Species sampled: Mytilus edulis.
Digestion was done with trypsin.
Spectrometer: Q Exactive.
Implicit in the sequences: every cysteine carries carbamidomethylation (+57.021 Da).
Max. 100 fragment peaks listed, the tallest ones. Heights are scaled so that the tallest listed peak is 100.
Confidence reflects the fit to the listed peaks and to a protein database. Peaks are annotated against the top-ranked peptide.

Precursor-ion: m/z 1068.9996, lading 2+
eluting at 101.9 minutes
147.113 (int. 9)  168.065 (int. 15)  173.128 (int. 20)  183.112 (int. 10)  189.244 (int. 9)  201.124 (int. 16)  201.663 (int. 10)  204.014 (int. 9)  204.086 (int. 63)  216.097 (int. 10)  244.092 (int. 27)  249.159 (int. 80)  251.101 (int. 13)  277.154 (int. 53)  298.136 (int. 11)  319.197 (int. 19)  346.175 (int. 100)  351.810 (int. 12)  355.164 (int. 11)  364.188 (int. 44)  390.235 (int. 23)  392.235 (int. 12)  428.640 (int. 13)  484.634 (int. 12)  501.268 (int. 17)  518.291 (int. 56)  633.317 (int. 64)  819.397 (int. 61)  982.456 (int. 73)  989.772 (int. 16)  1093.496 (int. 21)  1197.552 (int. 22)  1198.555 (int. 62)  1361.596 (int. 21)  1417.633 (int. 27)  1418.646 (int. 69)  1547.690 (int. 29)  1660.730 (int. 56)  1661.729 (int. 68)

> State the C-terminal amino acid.
Lysine, symbol K.

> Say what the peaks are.
y1 at 147.113, y2-NH3 at 201.124, int SQ at 216.097, int NE at 244.092, a2 at 249.159, int YS at 251.101, b2 at 277.154, y3 at 319.197, b3-H2O at 346.175, b3 at 364.188, y4 at 390.235, y5-NH3 at 501.268, y5 at 518.291, y6 at 633.317, y7 at 819.397, y8 at 982.456, y9-NH3 at 1093.496, y10 at 1197.552, y12 at 1417.633, y14 at 1660.730, y14 iso1 at 1661.729

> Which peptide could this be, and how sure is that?
IYSINEGYSQYWDQATAK
P(correct): 99%
Next best: none

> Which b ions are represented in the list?
b2 and b3.

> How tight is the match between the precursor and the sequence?
That is an error of +2.2 ppm, since the calculated m/z is 1068.9973.

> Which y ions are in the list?
y1, y3, y4, y5, y6, y7, y8, y10, y12 and y14.